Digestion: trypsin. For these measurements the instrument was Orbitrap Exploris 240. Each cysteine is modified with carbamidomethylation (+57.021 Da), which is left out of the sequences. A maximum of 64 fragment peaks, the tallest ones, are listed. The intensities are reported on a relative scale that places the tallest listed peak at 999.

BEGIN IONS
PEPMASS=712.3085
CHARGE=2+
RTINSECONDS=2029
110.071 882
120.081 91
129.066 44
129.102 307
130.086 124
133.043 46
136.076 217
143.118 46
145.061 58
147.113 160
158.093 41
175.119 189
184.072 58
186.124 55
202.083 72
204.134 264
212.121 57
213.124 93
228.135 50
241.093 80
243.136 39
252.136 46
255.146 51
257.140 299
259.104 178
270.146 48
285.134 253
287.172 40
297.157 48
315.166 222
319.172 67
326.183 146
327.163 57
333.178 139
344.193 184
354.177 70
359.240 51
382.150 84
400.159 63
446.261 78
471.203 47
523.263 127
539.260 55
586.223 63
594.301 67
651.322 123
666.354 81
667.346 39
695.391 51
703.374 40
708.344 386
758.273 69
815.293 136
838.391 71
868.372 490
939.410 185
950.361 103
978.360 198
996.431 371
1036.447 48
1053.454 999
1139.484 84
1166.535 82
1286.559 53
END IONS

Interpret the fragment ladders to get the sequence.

Precursor at m/z 712.3085 and 2+, hence neutral mass 1422.602 Da.

y ladder, read from the C-terminal end, beginning with water plus a proton (19.018):
y1 147.113: +128.095 = K
y2 204.134: +57.021 = G
y3 333.178: +129.044 = E
y4 446.261: +113.083 = L/I
y6 666.354: +220.093 = a gap consistent with G + Y
y8 838.391: +172.037 = a gap consistent with D + G
y(n) 1139.484: +301.093 = a gap consistent with D + W
y(n) 1286.559: +147.075 = F
Remaining mass between the last y ion and MH+: 137.05 = H

Reading the b ions from the N-terminus, with a proton (1.007) as the start:
b2 285.134: +284.127 = a gap consistent with F + H
b3 400.159: +115.025 = D
b4 471.203: +71.044 = A
b5 586.223: +115.020 = D
b7 758.273: +172.050 = a gap consistent with D + G
b8 815.293: +57.020 = G
b9 978.360: +163.067 = Y

Combined: HFDAD<gap 172.050>GYLEGK. These steps give only the mass of each gap. L = Leu or Ile.

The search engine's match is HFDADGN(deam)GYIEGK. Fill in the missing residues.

The gap of 172.050 is GN(deam), calculated 172.048.
Calculated mass 1422.605 Da; observed 1422.602 Da.

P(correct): 0.98
What each peak is: imm. H 110.071, y1-H2O 129.102, a2 257.140, y2 204.134, b2 285.134, y3-H2O 315.166, imm. Y 136.076, b9 978.360, y1 147.113, y3 333.178, b8 815.293, y1-NH3 130.086, a9 950.361, imm. F 120.081, y11 1139.484, b3-H2O 382.150, y6 666.354, y4 446.261, y8 838.391, b7 758.273, b5 586.223, b3 400.159, y2-H2O 186.124, y12 1286.559, b4 471.203, int(IE) 243.136